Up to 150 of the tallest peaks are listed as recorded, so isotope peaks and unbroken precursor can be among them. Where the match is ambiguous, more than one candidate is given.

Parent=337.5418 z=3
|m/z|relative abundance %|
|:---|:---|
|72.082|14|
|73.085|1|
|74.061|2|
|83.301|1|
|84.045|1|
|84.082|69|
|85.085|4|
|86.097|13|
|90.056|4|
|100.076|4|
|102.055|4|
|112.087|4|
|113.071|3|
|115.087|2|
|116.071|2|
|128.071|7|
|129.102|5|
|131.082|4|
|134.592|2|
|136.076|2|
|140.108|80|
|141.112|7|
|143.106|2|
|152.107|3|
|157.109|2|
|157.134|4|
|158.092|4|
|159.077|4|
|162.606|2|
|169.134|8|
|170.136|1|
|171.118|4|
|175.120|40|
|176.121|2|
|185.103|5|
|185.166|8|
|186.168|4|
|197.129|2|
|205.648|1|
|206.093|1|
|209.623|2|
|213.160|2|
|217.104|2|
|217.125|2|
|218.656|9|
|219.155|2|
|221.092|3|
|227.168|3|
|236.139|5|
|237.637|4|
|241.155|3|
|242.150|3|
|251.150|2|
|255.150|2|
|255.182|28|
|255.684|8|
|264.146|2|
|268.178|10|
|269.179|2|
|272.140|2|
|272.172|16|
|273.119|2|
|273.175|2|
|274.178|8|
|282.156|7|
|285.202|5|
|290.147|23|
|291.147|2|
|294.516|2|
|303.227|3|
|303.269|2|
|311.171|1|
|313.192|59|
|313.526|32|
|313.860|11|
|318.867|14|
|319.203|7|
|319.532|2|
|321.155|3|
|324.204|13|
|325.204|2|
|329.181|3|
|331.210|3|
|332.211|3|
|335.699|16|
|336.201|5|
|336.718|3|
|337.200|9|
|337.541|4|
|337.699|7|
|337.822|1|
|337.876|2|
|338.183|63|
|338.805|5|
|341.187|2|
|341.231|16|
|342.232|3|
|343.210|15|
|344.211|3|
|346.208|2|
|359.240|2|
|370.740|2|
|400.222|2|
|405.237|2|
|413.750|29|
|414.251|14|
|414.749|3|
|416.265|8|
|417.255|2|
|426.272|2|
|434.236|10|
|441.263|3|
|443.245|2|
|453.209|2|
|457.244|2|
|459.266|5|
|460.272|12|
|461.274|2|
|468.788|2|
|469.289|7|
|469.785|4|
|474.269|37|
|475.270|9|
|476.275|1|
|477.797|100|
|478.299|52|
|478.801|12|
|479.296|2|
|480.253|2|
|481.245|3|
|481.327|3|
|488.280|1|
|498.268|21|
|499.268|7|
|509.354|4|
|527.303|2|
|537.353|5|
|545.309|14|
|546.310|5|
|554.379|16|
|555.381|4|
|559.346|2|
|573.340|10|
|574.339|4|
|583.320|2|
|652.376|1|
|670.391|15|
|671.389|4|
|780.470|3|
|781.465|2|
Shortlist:
- K[Propionyl]RPVK[Propionyl]DR 75%
- [Propionyl]-KRPVK[Propionyl]DR 10%
The peaks do not settle the modification site.
From protein: Phosphorylated adapter RNA export protein (PHAX, Q9H814)
Residues: 200-206
Taxon: Homo sapiens
Measured neutral mass: 1009.604 Da
Fragment matches (top candidate):
175.120: y1
474.269: y3
413.750: y6^2
290.147: y2
341.231: b2
335.699: y5^2
670.391: y5
414.251: y6^2 13C
72.082: immonium V
324.204: b2-NH3
573.340: y4
475.270: y3 13C
537.353: b4
336.201: y5^2 13C
112.087: immonium R-NH3
509.354: a4
171.118: b2^2
157.134: a1
337.541: precursor^3
671.389: y5 13C
574.339: y4 13C
237.637: y3^2
158.092: y1-NH3
342.232: b2 13C
414.749: y6^2 13C2
405.237: y6-NH3^2
337.876: precursor^3 13C
291.147: y2 13C
176.121: y1 13C
457.244: y3-NH3
273.119: y2-NH3
157.109: y1-H2O
162.606: b2-NH3^2
476.275: y3 13C2
73.085: immonium V 13C
652.376: y5-H2O

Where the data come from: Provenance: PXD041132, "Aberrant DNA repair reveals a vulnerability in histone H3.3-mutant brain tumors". The sample analysed here came from Homo sapiens. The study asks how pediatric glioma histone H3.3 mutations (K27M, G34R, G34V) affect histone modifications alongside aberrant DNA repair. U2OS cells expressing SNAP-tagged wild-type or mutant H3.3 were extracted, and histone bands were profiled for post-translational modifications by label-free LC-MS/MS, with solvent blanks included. Conditions of this sample: strain: U2OS; material: cells (histone gel bands from total extract). The protease here was trypsin. Which instrument and fragmentation? Q Exactive HF and HCD.